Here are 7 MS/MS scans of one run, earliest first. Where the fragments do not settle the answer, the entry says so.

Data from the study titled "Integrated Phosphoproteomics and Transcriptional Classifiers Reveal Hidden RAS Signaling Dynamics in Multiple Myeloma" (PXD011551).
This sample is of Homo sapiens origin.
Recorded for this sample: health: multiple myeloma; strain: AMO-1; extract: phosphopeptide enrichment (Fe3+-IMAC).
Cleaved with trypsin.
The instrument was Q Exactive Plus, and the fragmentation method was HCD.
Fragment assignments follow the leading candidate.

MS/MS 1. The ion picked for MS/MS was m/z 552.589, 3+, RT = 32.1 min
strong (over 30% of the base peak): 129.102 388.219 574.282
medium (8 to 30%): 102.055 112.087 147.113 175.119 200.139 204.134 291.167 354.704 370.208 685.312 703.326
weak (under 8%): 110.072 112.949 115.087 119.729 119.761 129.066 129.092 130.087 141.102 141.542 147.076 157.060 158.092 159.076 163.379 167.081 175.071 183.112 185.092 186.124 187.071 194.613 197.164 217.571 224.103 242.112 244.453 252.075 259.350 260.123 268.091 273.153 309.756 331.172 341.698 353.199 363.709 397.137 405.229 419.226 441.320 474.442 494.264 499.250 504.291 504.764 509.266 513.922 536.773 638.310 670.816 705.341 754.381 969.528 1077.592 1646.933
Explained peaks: 147.113 -> y1 +K | 204.134 -> y2 +G | 291.167 -> y3 +S | 388.219 -> y4 +P | 194.613 -> y4++ | 574.282 -> y6 +GE | 703.326 -> y7 +E | 200.139 -> b2 +AK | 441.320 -> b4 +KL | 129.102 -> y1-H2O | 130.087 -> y1-NH3 | 186.124 -> y2-H2O | 273.153 -> y3-H2O | 370.208 -> y4-H2O | 499.250 -> y5-H2O | 685.312 -> y7-H2O | 183.112 -> b2-NH3 | 363.709 -> b7-H3PO4++ | 159.076 -> internal EG-CO | 167.081 -> internal PS-H2O | 185.092 -> internal PS | 187.071 -> internal EG | 224.103 -> internal PSG-H2O | 242.112 -> internal PSG | 102.055 -> E immonium
First choice: AKKLTS(+79.97)DEEGEPSGK
Confidence: leaning
Not ruled out: AKKLT(+79.97)SDEEGEPSGK (doubtful)

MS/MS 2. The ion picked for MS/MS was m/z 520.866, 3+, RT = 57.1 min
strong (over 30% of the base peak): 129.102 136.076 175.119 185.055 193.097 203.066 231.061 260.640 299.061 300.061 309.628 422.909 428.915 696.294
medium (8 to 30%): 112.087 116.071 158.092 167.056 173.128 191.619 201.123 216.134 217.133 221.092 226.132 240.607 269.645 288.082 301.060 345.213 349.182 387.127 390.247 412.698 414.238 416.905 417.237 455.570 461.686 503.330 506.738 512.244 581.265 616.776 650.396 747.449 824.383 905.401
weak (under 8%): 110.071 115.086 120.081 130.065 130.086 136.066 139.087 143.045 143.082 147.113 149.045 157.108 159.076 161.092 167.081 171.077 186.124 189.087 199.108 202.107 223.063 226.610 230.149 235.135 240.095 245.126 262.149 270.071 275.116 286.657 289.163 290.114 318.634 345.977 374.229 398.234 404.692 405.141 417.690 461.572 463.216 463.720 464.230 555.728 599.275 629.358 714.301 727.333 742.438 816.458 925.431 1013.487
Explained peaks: 175.119 -> y1 +R | 262.149 -> y2 +S | 349.182 -> y3 +S | 512.244 -> y4 +Y | 461.686 -> y7++ +KDS(+79.97) | 555.728 -> y9++ +ST | 231.061 -> b2 +DD | 288.082 -> b3 +G | 157.108 -> y1-H2O | 158.092 -> y1-NH3 | 245.126 -> y2-NH3 | 581.265 -> y5-H3PO4 | 696.294 -> y6-H3PO4 | 824.383 -> y7-H3PO4 | 412.698 -> y7-H3PO4++ | 925.431 -> y8-H3PO4 | 463.216 -> y8-H3PO4++ | 506.738 -> y9-H3PO4++ | 616.776 -> y11-H3PO4++ | 270.071 -> b3-H2O | 203.066 -> a2 | 112.087 -> R-NH3 immonium | 136.076 -> Y immonium
First choice: DDGYSTKDS(+79.97)YSSR
Confidence: confident

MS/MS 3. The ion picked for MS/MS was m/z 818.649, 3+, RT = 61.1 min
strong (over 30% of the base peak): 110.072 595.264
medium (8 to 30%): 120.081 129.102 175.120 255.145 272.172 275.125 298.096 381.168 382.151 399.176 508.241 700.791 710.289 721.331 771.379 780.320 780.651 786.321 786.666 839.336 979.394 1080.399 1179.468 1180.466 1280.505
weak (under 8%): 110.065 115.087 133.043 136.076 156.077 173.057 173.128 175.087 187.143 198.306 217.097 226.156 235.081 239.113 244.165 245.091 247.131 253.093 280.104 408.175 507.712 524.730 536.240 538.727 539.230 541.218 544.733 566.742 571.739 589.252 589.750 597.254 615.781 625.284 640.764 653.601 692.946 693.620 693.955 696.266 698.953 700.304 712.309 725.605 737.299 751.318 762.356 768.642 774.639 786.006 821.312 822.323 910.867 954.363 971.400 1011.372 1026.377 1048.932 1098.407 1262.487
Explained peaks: 175.120 -> y1 +R | 272.172 -> y2 +P | 595.264 -> y4 +YC(+57.02) | 710.289 -> y5 +D | 839.336 -> y6 +E | 954.363 -> y7 +D | 1011.372 -> y8 +G | 399.176 -> b3 +FNH | 536.240 -> b4 +H | 696.266 -> b5 +C(+57.02) | 538.727 -> b8++ +KDH | 589.252 -> b9++ +T | 255.145 -> y2-NH3 | 1080.399 -> y9-H3PO4 | 1179.468 -> y10-H3PO4 | 1280.505 -> y11-H3PO4 | 640.764 -> y11-H3PO4++ | 910.867 -> y15-H3PO4++ | 979.394 -> y16-H3PO4++ | 245.091 -> b2-NH3 | 381.168 -> b3-H2O | 382.151 -> b3-NH3 | 508.241 -> a4 | 173.057 -> internal GD | 239.113 -> internal HT | 247.131 -> internal HH-CO | 253.093 -> internal DH | 275.125 -> internal HH | 298.096 -> internal HC(+57.02) | 541.218 -> internal HC(+57.02)KD | 110.072 -> H immonium | 120.081 -> F immonium | 133.043 -> C(cam) immonium | 136.076 -> Y immonium | 539.230 -> b8++ isotope | 589.750 -> b9++ isotope | 1180.466 -> y10-H3PO4 isotope
First choice: FNHHC(+57.02)KDHTVS(+79.97)GDEDYC(+57.02)PR
Confidence: confident

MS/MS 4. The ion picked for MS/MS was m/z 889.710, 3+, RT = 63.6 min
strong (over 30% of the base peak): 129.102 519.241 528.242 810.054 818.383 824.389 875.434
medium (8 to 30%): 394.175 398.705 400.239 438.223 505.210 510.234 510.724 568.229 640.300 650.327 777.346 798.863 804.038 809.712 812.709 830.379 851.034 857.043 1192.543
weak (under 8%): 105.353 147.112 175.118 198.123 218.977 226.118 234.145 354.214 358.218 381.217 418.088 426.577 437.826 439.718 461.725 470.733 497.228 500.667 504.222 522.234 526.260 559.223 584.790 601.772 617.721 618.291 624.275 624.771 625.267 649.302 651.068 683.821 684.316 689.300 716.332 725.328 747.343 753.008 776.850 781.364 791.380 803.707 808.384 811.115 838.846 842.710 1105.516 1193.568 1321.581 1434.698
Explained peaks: 147.112 -> y1 +K | 234.145 -> y2 +S | 394.175 -> y3 +C(+57.02) | 522.234 -> y4 +Q | 650.327 -> y5 +K | 875.434 -> y7 +PQ | 438.223 -> y7++ | 1105.516 -> y9 +TE | 1192.543 -> y10 +S | 1321.581 -> y11 +E | 1434.698 -> y12 +I | 400.239 -> b3 +RSR | 129.102 -> y1-H2O | 504.222 -> y4-H2O | 505.210 -> y4-NH3 | 398.705 -> b7-H3PO4++ | 510.724 -> b9-H3PO4++ | 568.229 -> b10-H3PO4++ | 624.771 -> b11-H3PO4++ | 689.300 -> b12-H3PO4++ | 857.043 -> parent-H3PO4+++ | 354.214 -> internal PQK | 625.267 -> b11-H3PO4++ isotope
First choice: RSRPTS(+79.97)EGS(+79.97)DIESTEPQKQC(+57.02)SK
Confidence: tentative
Not ruled out: RSRPT(+79.97)SEGS(+79.97)DIESTEPQKQC(+57.02)SK (doubtful)

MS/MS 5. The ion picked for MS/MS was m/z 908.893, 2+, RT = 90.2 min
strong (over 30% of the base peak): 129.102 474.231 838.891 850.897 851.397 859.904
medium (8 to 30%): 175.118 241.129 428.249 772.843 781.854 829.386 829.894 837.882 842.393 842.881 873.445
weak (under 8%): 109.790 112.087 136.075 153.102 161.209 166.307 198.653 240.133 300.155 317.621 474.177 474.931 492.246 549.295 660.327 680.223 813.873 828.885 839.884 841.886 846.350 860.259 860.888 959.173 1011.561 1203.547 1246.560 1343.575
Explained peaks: 175.118 -> y1 +R | 492.246 -> y3 +WM | 660.327 -> y5 +PA | 873.445 -> y7 +GR | 1343.575 -> y11 | 474.231 -> b4 | 241.129 -> b2-NH3 | 846.350 -> b8-H3PO4 | 772.843 -> b14-H3PO4++ | 859.904 -> parent-H3PO4++ | 112.087 -> R-NH3 immonium
First choice: TRTDS(+79.97)TSDGRPAWMR
Confidence: tentative
Not ruled out: TRTDSTS(+79.97)DGRPAWMR (doubtful); TRTDST(+79.97)SDGRPAWMR (doubtful); TRT(+79.97)DSTSDGRPAWMR (doubtful)

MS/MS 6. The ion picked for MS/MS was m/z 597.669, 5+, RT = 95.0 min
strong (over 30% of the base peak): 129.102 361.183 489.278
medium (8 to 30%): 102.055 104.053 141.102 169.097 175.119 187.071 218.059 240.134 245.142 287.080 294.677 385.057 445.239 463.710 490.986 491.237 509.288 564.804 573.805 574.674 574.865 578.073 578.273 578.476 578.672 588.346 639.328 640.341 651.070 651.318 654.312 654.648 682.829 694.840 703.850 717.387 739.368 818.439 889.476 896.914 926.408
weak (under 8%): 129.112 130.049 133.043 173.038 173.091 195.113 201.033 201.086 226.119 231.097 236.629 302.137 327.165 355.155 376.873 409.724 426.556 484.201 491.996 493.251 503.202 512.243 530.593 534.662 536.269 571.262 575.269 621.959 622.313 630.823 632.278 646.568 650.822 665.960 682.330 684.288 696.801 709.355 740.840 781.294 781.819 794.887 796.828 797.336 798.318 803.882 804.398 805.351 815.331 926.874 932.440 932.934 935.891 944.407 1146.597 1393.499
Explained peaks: 175.119 -> y1 +R | 226.119 -> y3++ +FE | 1146.597 -> y8 | 573.805 -> y8++ | 926.408 -> y13++ | 739.368 -> b7 | 684.288 -> b12++ | 740.840 -> b13++ +I | 564.804 -> y8-H2O++ | 361.183 -> b7-H2O++ | 578.073 -> parent-H3PO4^5 | 102.055 -> E immonium | 104.053 -> M immonium | 129.112 -> R immonium | 578.273 -> parent-H3PO4^5 isotope | 578.476 -> parent-H3PO4^5 2nd isotope | 578.672 -> parent-H3PO4^5 3rd isotope
First choice: KTTFFGGNS(+79.97)ISM(+15.99)IDY(+79.97)LIWPWFER
Confidence: tentative
Not ruled out: KTT(+79.97)FFGGNSISM(+15.99)IDY(+79.97)LIWPWFER (doubtful); KTTFFGGNS(+79.97)IS(+79.97)M(+15.99)IDYLIWPWFER (doubtful); KT(+79.97)TFFGGNSISM(+15.99)IDY(+79.97)LIWPWFER (doubtful)

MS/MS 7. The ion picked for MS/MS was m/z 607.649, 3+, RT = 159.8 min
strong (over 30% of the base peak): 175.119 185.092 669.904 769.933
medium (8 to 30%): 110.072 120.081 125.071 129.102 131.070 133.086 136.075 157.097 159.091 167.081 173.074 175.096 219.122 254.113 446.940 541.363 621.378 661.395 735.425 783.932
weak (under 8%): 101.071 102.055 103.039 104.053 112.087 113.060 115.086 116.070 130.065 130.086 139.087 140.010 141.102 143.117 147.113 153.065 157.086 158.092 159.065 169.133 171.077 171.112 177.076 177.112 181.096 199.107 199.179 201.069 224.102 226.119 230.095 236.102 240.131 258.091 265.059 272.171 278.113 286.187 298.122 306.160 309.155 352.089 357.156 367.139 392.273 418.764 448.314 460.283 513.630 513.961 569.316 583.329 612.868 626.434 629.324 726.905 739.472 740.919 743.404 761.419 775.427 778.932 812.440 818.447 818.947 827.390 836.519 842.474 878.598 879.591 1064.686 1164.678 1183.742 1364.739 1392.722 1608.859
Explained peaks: 175.119 -> y1 +R | 626.434 -> y5 | 448.314 -> y7++ +IR | 541.363 -> y9++ +SV | 621.378 -> y10++ +C(+57.02) | 669.904 -> y11++ +P | 735.425 -> y12++ +M | 185.092 -> b2 +SP | 352.089 -> b3 +S(+79.97) | 158.092 -> y1-NH3 | 286.187 -> y2-NH3 | 878.598 -> y7-NH3 | 1064.686 -> y9-NH3 | 612.868 -> y10-NH3++ | 661.395 -> y11-NH3++ | 726.905 -> y12-NH3++ | 769.933 -> y13-H3PO4++ | 167.081 -> b2-H2O | 254.113 -> b3-H3PO4 | 157.097 -> a2 | 230.095 -> internal PC(+57.02)-CO | 258.091 -> internal PC(+57.02) | 265.059 -> internal PS(+79.97) | 104.053 -> M immonium | 112.087 -> R-NH3 immonium
First choice: SPS(+79.97)MPC(+57.02)SVIRPILKR
Confidence: tentative
Not ruled out: S(+79.97)PSMPC(+57.02)SVIRPILKR (doubtful)